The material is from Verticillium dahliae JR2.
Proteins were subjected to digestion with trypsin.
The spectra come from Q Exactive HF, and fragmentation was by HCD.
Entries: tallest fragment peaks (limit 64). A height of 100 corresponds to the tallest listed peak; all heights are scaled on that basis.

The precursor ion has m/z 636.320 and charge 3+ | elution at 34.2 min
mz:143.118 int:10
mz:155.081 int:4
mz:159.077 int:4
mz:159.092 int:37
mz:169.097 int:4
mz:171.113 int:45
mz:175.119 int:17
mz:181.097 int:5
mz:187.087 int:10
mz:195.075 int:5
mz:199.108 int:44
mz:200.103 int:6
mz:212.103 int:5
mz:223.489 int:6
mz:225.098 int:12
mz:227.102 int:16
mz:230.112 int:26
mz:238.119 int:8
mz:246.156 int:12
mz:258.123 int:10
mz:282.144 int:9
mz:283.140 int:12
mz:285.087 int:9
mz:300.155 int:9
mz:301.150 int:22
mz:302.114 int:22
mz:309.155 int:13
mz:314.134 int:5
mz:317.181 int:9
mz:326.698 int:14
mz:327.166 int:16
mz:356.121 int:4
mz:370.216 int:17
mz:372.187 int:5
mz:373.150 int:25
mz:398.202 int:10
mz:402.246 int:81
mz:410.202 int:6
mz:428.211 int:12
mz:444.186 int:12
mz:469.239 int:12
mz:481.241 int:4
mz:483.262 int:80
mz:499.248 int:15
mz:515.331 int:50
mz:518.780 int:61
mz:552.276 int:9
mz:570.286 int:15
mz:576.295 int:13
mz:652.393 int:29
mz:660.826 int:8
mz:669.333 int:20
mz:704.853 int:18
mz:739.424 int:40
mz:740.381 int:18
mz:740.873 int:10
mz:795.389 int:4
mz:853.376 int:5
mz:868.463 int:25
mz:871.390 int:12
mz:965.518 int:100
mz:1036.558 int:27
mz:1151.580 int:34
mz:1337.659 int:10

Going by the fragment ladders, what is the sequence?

A neutral mass of 1905.938 Da follows from the precursor at m/z 636.320 with charge 3+.

The y series goes from the C-terminus, and its starting value is water plus a proton (19.018):
y1 175.119: +156.101 = R
y2 246.156: +71.037 = A
y ion 402.246: +156.090 = a gap that could be R, or G + V
y ion 515.331: +113.085 = L/I
y ion 652.393: +137.062 = H
y ion 739.424: +87.031 = S
y ion 868.463: +129.039 = E
y ion 965.518: +97.055 = P
y ion 1036.558: +71.040 = A
y ion 1151.580: +115.022 = D
y ion 1337.659: +186.079 = W
The gap from the last y ion to the whole peptide (MH+) is 569.29, which corresponds to residues left unassigned

b ions: N-terminus first, starting mass one proton (1.007):
b2 199.108: +198.101 = a gap that could be P + T
b3 300.155: +101.047 = T
b4 428.211: +128.056 = Q
b5 499.248: +71.037 = A
b6 570.286: +71.038 = A
b8 871.390: +301.104 = a gap that could be D + W

That gives {198.101}TQAAWDAPESHL{156.090}AR; these steps do not settle the rest. L is written for L/I.

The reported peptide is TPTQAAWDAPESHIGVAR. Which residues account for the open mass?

198.101 Da is TP, whose residues add up to 198.100.
156.090 Da is GV, whose residues add up to 156.090.
Whole peptide: calculated 1905.933 Da, measured 1905.938.

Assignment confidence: firm
Fragment annotation: y1 175.119, y2 246.156, y4 402.246, y5 515.331, y6 652.393, y6^2+ 326.698, y7 739.424, y7^2+ 370.216, y8 868.463, y9 965.518, y9^2+ 483.262, y10 1036.558, y10^2+ 518.780, y11 1151.580, y11^2+ 576.295, y12 1337.659, y12^2+ 669.333, y13^2+ 704.853, b2 199.108, b3 300.155, b4 428.211, b5 499.248, b6 570.286, b8 871.390, y12-NH3^2+ 660.826, y15-H2O^2+ 795.389, b2-H2O 181.097, b3-H2O 282.144, b4-H2O 410.202, b5-H2O 481.241, b6-H2O 552.276, b8-H2O 853.376, a2 171.113, AP internal 169.097, QA internal 200.103, TQ-H2O internal 212.103, SH internal 225.098, PE internal 227.102, TQ internal 230.112, AW internal 258.123, TQA-H2O internal 283.140, TQA internal 301.150, WD internal 302.114, PTQ-H2O internal 309.155, PES internal 314.134, PTQ internal 327.166, TQAA internal 372.187, AWD internal 373.150, PTQA internal 398.202, AAWD internal 444.186, PTQAA internal 469.239, immonium W 159.092